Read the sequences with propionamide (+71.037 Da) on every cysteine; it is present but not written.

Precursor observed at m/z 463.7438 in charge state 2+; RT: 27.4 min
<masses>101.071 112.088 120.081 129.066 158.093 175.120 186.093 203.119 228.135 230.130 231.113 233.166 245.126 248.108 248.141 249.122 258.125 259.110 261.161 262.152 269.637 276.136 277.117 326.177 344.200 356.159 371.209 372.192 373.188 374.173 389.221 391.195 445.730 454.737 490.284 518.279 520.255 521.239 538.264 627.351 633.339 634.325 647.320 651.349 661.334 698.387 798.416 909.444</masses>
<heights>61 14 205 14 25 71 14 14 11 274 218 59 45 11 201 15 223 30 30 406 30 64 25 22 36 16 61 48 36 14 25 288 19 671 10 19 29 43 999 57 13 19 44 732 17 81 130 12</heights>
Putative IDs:
1) QFIFESR | 99%
Modified residues: none; Elemental formula: C43H63N11O12; Calculated mass: 925.4658 Da; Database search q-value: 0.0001; Observed mass: 925.473 Da
Annotation: 538.264: y(4), 651.349: y(5), 454.737: p-H2O++, 262.152: y(2), 391.195: y(3), 258.125: b(2)-H2O, 120.081: Imm-F, 248.141: a(2), 798.416: y(6), 175.120: y(1), 276.136: b(2), 371.209: b(3)-H2O, 101.071: a(1), 233.166: int. FI-CO, 372.192: b(3)-NH3, 245.126: y(2)-NH3, 647.320: b(5)-H2O, 521.239: y(4)-NH3, 373.188: y(3)-H2O, 259.110: b(2)-NH3, 261.161: int. FI, 269.637: y(4)++, 520.255: y(4)-H2O, 277.117: int. FE, 158.093: y(1)-NH3, 389.221: b(3), 326.177: y(5)++, 518.279: b(4)-H2O, 634.325: y(5)-NH3, 249.122: int. FE-CO, 112.088: Imm-R-NH3, 633.339: y(5)-H2O

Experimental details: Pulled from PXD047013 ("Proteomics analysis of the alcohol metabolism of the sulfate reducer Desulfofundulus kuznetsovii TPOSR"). Taxonomy: Desulfofundulus sp. TPOSR. Conditions of this sample: strain: TPOSR (DSM 110707); genome: GCF_011393055.1; material: cells; treatment: lactate (20 mM) as electron donor; time: mid-exponential phase. Proteolysis was carried out with trypsin. Tandem mass spectra were obtained on Orbitrap Exploris 480 by means of HCD fragmentation.